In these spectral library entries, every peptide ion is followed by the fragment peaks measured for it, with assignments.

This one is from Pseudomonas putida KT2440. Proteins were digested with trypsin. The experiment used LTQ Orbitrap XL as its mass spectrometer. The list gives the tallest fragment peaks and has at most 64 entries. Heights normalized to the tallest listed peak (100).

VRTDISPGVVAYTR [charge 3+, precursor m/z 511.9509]
155.081 / 22 [internal PG], 175.119 / 10 [y1], 226.154 / 5, 254.149 / 10 [internal PGV], 431.741 / 17 [y8^2], 439.230 / 48 [y3],
472.250 / 27 [b4], 510.266 / 100 [y4], 585.333 / 20 [b5], 609.332 / 82 [y5], 654.356 / 21 [b6-18], 672.363 / 50 [b6],
708.399 / 3 [y6], 765.421 / 26 [y7], 826.436 / 71 [b8], 862.477 / 11 [y8], 897.516 / 16 [a9], 925.507 / 34 [b9]
Confidence in the match: near certain, 99%

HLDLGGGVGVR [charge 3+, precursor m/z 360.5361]
86.097 / 38 [Imm-L/I], 110.071 / 20 [Imm-H], 129.102 / 23 [internal GV-28], 136.075 / 39, 157.097 / 5 [internal GV], 175.119 / 27 [y1],
207.112 / 19, 235.106 / 5, 251.150 / 8 [b2], 268.644 / 6 [b5^2], 303.173 / 47, 331.208 / 100 [y3],
348.167 / 2 [b3-18], 366.176 / 19 [b3], 375.236 / 5, 430.276 / 9 [y4], 479.259 / 10 [b4], 487.298 / 7 [y5],
488.317 / 31, 508.285 / 15 [a5], 536.286 / 5 [b5], 544.315 / 5 [y6], 559.355 / 14, 605.339 / 6,
650.321 / 24 [b7]
Confidence in the match: near certain, 99%